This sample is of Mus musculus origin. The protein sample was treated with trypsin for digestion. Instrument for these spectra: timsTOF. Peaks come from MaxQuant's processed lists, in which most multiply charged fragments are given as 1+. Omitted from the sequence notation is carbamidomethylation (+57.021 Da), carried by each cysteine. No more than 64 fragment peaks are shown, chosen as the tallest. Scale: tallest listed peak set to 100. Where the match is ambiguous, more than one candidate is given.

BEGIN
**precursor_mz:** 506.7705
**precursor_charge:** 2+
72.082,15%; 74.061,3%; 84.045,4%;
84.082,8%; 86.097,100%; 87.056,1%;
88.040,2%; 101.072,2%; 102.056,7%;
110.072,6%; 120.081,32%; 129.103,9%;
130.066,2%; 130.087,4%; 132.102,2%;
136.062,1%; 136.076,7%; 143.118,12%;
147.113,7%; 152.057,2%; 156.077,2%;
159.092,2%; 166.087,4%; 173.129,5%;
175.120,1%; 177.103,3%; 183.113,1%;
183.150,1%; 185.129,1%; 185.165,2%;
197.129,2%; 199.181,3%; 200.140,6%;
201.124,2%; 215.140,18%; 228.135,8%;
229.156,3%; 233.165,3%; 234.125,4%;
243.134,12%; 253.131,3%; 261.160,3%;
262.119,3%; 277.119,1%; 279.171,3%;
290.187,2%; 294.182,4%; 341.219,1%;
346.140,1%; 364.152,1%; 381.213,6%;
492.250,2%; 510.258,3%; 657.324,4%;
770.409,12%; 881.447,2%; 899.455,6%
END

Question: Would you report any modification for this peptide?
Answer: Modifications to report: none.

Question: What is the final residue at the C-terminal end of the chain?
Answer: Residue: lysine (K).

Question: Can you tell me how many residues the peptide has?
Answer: 8 residues.

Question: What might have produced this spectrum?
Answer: IELFESFK (very strong, 99%)

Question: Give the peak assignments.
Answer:
m/z 147.113: y(1)+
m/z 294.182: y(2)+
m/z 381.213: y(3)+
m/z 510.258: y(4)+
m/z 657.324: y(5)+
m/z 770.409: y(6)+
m/z 899.455: y(7)+
m/z 243.134: b(2)+
m/z 129.103: y(1)-H2O+
m/z 130.087: y(1)-NH3+
m/z 492.250: y(4)-H2O+
m/z 881.447: y(7)-H2O+
m/z 215.140: a(2)+
m/z 233.165: int(LF-CO)
m/z 261.160: int(LF)
m/z 277.119: int(FE)
m/z 346.140: int(FES-H2O)
m/z 364.152: int(FES)
m/z 84.045: imm(E-H2O)
m/z 84.082: imm(K-NH3)
m/z 86.097: imm(L/I)
m/z 102.056: imm(E)
m/z 120.081: imm(F)

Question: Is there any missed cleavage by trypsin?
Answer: No missed cleavages.

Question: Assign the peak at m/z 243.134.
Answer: The ion b(2)+ accounts for m/z 243.134: the first 2 residues (IE), charge 1+.